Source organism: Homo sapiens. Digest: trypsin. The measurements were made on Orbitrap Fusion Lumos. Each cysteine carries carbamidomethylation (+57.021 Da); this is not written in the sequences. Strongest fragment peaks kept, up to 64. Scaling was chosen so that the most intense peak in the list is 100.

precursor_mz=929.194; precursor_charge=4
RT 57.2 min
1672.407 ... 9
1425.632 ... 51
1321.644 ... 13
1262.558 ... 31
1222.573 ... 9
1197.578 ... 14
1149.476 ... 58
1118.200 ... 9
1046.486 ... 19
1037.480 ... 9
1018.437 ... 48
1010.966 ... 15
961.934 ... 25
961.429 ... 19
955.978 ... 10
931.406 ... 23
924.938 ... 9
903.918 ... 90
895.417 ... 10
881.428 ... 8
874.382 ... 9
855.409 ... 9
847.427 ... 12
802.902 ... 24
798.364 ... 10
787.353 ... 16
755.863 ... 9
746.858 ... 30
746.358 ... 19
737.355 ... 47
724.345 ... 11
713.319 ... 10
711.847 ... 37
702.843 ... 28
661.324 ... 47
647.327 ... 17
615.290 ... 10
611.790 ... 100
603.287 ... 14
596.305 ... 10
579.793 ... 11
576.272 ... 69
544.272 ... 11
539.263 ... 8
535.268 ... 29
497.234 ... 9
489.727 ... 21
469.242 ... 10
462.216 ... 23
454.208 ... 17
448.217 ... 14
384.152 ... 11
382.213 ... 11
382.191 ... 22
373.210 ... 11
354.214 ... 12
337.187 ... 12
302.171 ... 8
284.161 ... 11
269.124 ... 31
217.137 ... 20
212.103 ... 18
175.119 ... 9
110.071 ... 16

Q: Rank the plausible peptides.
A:
1. MIHSM[+15.9949]VAHLDAVTSLAVDPNGIYLMSGSHDCSIR, 98%

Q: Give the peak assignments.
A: 110.071 [imm(H)] | 175.119 [y1] | 212.103 [int(PN)] | 217.137 [a2] | 269.124 [int(PNG)] | 284.161 [int(TSL-H2O)] | 302.171 [int(TSL)] | 373.210 [int(TSLA)] | 382.191 [b3] | 384.152 [int(DPNG)] | 448.217 [int(NGIY)] | 462.216 [b8²⁺] | 535.268 [y4] | 576.272 [b10²⁺] | 611.790 [b11²⁺] | 661.324 [b12²⁺] | 702.843 [b13-H2O²⁺] | 711.847 [b13²⁺] | 713.319 [y12²⁺] | 746.358 [b14-H2O²⁺] | 746.858 [b14-H2O²⁺ isotope] | 787.353 [y6] | 798.364 [y14²⁺] | 802.902 [b15-H2O²⁺] | 847.427 [b16²⁺] | 874.382 [y7] | 903.918 [y16²⁺] | 924.938 [parent-NH3⁴⁺] | 931.406 [y8] | 961.429 [y17²⁺] | 961.934 [y17²⁺ isotope] | 1010.966 [y18²⁺] | 1018.437 [y9] | 1037.480 [y19-H2O²⁺] | 1046.486 [y19²⁺] | 1149.476 [y10] | 1222.573 [b11] | 1262.558 [y11] | 1321.644 [b12] | 1425.632 [y12]